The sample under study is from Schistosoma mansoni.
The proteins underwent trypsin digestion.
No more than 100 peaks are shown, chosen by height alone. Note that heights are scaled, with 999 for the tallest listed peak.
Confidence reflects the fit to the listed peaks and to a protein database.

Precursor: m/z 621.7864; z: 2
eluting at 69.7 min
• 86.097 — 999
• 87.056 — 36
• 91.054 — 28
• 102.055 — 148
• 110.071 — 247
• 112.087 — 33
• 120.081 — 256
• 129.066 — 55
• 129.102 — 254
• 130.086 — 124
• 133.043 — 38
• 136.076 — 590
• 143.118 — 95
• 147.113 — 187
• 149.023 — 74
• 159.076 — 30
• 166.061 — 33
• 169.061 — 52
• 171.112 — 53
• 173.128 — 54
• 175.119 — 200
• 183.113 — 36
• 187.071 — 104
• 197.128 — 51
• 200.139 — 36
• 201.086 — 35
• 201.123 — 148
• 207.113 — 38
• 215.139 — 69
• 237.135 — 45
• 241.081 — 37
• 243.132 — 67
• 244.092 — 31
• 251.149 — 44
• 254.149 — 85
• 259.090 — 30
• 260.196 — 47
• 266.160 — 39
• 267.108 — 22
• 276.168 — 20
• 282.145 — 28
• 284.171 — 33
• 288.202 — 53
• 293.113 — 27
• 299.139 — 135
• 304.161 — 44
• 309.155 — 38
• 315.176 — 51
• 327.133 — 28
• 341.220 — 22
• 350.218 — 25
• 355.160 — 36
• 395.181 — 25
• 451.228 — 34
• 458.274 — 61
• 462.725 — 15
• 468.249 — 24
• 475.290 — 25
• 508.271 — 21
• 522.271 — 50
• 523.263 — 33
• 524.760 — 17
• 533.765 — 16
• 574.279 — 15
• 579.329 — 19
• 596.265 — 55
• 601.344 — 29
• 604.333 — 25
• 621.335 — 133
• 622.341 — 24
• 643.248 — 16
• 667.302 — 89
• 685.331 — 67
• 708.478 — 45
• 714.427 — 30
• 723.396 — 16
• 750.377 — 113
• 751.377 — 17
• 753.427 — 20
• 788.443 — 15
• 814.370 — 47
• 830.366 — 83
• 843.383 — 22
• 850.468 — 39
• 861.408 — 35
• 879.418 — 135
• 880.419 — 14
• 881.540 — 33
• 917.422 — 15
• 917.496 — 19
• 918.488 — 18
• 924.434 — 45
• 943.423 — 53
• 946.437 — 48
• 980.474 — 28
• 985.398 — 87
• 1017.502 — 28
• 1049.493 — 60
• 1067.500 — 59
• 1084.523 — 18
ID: EGIEEYSM(ox)LR (99%)
Modified residues: oxidation on M8 | Theoretical neutral mass: 1241.5598 Da | Precursor error: -1.3 ppm | Bonds covered: 7 of 9 | From protein: Tetraspanin (Q86D97) | Organism: Schistosoma mansoni | Residues the ladder does not order: E1-G2, S7-M8
Fragment assignments: Imm-L/I 86.10 | a1 102.06 | Imm-R-NH3 112.09 | Imm-Y 136.08 | a2 159.08 | b2-H2O 169.06 | y1 175.12 | b2 187.07 | b3-H2O 282.15 | y2 288.20 | y4-CH4SO 458.27 | y4 522.27 | y5-CH4SO 621.34 | y5-CH4SO isotope 622.34 | y5 685.33 | y6-CH4SO 750.38 | y6-CH4SO isotope 751.38 | y6 814.37 | y7-CH4SO 879.42 | y7-CH4SO isotope 880.42 | y7 943.42